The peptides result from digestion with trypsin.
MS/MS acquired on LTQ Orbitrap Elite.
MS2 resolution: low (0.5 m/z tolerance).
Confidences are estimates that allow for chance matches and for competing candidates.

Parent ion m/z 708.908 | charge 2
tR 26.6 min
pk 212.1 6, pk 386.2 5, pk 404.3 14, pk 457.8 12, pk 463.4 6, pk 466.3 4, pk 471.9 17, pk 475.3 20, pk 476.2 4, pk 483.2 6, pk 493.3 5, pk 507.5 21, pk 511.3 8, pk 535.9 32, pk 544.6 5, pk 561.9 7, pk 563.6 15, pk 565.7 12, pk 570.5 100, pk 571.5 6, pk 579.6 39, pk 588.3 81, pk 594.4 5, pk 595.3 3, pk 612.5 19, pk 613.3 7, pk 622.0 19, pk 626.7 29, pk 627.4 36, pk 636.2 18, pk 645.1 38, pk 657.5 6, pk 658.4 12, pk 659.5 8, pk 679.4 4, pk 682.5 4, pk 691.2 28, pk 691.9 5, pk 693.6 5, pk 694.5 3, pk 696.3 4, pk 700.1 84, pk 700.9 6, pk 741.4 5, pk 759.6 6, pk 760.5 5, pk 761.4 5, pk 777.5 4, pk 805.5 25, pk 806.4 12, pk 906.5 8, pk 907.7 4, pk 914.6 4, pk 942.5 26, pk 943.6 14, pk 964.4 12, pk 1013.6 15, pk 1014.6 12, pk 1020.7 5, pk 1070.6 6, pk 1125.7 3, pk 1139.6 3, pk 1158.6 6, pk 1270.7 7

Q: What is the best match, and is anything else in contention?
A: {"RQLLFFHAGSLK": "99%"}

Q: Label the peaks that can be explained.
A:
- 404.3: y4
- 475.3: y5 +A
- 612.5: y6 +H
- 759.6: y7 +F
- 906.5: y8 +F
- 511.3: b4
- 658.4: b5 +F
- 805.5: b6 +F
- 942.5: b7 +H
- 471.9: b7++
- 1013.6: b8 +A
- 507.5: b8++
- 1070.6: b9 +G
- 535.9: b9++
- 579.6: b10++ +S
- 1270.7: b11 +L
- 636.2: b11++
- 386.2: y4-H2O
- 594.4: y6-H2O
- 741.4: y7-H2O
- 622.0: y11-H2O++
- 493.3: b4-H2O
- 1139.6: b10-H2O
- 570.5: b10-H2O++
- 777.5: a6
- 914.6: a7
- 700.1: p-H2O++
- 476.2: y5 isotope
- 613.3: y6 isotope
- 806.4: b6 isotope
- 943.6: b7 isotope

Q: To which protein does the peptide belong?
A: Uncharacterized protein (Tb07.13M20.300, Q57YB5), residues 472 to 483.

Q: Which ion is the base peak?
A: It is b10-H2O++ at m/z 570.5: the first 10 residues (RQLLFFHAGS), charge 2+ after loss of water.

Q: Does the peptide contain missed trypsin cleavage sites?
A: Count: 1. Location: after R1.